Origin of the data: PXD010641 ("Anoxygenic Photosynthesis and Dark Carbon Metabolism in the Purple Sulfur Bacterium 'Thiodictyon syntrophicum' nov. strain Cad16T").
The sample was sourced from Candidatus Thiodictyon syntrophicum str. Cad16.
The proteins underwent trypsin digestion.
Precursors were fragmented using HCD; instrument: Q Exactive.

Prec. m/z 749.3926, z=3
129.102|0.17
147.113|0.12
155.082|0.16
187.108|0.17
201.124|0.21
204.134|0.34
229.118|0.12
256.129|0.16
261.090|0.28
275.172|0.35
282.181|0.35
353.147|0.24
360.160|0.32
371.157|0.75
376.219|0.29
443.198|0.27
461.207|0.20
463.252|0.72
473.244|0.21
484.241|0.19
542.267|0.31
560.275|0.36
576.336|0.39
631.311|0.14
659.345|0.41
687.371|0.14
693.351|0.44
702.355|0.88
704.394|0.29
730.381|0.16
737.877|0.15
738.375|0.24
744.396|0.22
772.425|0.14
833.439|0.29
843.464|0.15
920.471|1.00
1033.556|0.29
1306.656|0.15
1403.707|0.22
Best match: VSLMEVIAPGTDLSEQISTAGK - firm, 99%
PTMs: none | Chemical formula: C96H164N24O35S | Calculated mass: 2245.1512 Da | Protein: Alpha-1,4 glucan phosphorylase (THSYN_07805, A0A2K8U5L3) | Location: 652-673 | Protein's organism: Candidatus Thiodictyon
Peak identities: y1-H2O 129.102, y1 147.113, internal PG 155.082, b2 187.108, internal SL 201.124, y2 204.134, internal EV 229.118, internal PGT 256.129, internal ME 261.090, y3 275.172, b3-H2O 282.181, internal MEV 360.160, internal PGTD 371.157, y4 376.219, internal SLME 461.207, y5 463.252, internal LMEV 473.244, internal PGTDL 484.241, b5-H2O 542.267, b5 560.275, y6 576.336, b6 659.345, y7-NH3 687.371, y14-H2O++ 693.351, y14++ 702.355, y7 704.394, y15++ 737.877, y15++ 13C 738.375, b7 772.425, y8 833.439, b8 843.464, y9 920.471, y10 1033.556, y13 1306.656, y14 1403.707